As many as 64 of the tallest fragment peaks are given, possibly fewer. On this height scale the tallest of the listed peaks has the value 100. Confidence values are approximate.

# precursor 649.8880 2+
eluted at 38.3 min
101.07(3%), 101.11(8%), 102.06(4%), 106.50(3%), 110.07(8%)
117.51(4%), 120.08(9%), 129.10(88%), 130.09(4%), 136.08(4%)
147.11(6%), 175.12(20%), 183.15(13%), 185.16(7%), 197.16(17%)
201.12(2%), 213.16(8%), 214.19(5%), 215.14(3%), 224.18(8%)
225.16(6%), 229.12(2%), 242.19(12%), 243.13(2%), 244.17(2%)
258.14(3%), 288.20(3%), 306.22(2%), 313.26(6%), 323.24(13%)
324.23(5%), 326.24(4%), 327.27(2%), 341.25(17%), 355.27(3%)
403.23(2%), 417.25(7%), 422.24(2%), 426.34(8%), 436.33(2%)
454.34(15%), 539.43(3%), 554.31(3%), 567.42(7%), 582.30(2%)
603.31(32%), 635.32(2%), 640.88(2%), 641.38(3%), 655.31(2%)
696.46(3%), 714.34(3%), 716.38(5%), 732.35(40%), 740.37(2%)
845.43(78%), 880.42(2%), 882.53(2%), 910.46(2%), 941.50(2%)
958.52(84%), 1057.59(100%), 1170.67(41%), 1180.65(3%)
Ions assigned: 101.11 (a1), 102.06 (Imm-E), 175.12 (y1), 185.16 (int(LV-CO)), 213.16 (int(LV)), 214.19 (a2), 215.14 (int(LE-CO)), 224.18 (b2-H2O), 225.16 (b2-NH3), 242.19 (b2), 243.13 (int(LE)), 313.26 (a3), 323.24 (b3-H2O), 324.23 (b3-NH3), 326.24 (int(LVI)), 341.25 (b3), 417.25 (y3), 426.34 (a4), 436.33 (b4-H2O), 454.34 (b4), 539.43 (a5), 567.42 (b5), 603.31 (y5), 640.88 (parent-H2O 2+), 641.38 (parent-NH3 2+), 696.46 (b6), 714.34 (y6-H2O), 732.35 (y6), 845.43 (y7), 882.53 (b8), 958.52 (y8), 1057.59 (y9), 1170.67 (y10)
Suggested sequence: KLVILEGELER
How sure: confident
Mods: none | Calculated mass: 1297.7606 Da | Precursor mass error: +0.7 ppm | Bond coverage: 8 of 10 | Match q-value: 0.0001 | Measured neutral mass: 1297.761 Da | Stretches of unproven order: G7-E8, L9-E10

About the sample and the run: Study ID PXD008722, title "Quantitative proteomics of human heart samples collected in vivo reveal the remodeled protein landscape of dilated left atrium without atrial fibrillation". The analysed material came from Homo sapiens. Recorded for this sample: material: right atrium biopsy; clinical group: mitral valve regurgitation; fraction: 10. The peptides result from digestion with trypsin. Acquisition: HCD on Q Exactive.